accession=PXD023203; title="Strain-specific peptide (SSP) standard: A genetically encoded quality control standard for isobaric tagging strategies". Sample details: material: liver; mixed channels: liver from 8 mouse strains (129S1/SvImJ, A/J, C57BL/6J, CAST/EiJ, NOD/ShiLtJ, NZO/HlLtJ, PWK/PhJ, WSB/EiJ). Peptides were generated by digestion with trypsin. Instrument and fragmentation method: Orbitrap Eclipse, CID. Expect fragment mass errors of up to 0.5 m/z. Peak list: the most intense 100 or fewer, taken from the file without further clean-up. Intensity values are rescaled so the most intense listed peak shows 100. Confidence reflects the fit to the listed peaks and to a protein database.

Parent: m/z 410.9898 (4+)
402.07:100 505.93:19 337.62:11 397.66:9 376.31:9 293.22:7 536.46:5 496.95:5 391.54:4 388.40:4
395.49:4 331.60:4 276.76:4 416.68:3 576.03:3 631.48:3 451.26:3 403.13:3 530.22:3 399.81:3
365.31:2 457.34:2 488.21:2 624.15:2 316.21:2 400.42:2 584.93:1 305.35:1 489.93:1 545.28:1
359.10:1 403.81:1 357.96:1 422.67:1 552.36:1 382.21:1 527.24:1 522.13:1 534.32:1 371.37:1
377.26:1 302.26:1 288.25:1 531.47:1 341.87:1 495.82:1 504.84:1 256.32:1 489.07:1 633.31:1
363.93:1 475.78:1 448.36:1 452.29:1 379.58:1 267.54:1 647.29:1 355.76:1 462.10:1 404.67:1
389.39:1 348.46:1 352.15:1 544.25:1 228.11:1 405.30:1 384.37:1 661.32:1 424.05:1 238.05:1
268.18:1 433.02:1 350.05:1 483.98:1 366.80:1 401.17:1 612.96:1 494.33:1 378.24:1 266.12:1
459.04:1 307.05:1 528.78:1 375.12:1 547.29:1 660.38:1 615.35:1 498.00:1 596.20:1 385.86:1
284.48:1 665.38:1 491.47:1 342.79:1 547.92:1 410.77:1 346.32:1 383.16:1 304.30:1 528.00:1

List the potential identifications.
(+304.21)-APGTPHSHTK(+304.21)
Match confidence: secure

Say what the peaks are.
mz,ion
505.93,y6²⁺
337.62,y6³⁺
397.66,b9³⁺
376.31,b1
276.76,y2²⁺
631.48,b4
451.26,y1
530.22,b3
457.34,y5²⁺
377.26,b1 M+1
452.29,y1 M+1

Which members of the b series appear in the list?
b1, b3, b4 and b9.